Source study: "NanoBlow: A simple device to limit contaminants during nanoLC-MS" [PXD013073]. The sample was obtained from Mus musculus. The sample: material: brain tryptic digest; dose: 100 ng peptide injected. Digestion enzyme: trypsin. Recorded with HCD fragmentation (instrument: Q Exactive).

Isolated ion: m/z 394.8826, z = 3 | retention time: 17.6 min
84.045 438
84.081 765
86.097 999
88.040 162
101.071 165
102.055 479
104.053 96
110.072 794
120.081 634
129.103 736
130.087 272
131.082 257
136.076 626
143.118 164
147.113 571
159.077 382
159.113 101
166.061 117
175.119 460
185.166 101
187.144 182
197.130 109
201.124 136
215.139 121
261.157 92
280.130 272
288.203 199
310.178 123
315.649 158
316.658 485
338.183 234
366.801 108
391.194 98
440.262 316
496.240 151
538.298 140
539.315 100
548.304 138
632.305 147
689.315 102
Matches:
  HFHHALPPAR | 65%
  something else | 35%
Neutral mass: 1181.626 Da
Labelled peaks:
* 86.10 = imm L/I
* 110.07 = imm H
* 120.08 = imm F
* 175.12 = y1
* 440.26 = y4
* 280.13 = b4^2
* 315.65 = b5^2